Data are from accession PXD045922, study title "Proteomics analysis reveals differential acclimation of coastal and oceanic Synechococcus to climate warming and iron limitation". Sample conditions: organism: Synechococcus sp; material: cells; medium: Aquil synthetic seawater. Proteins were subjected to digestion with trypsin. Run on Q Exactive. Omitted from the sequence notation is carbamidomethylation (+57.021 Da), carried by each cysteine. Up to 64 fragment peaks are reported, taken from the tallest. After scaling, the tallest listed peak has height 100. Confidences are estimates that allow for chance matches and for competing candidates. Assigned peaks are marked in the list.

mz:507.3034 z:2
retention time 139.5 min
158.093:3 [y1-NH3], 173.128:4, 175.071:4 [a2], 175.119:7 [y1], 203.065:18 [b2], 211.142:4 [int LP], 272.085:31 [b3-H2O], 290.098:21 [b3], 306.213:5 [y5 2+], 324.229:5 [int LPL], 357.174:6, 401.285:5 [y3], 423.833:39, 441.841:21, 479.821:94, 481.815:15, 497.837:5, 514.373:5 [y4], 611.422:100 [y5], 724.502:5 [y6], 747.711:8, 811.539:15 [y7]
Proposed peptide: SDSLPLLLR, probability 0.99
Chemical formula: C45H80N12O14; Precursor error: +0.5 ppm; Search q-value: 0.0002; Precursor neutral mass: 1012.592 Da; Order taken from the database: S1-D2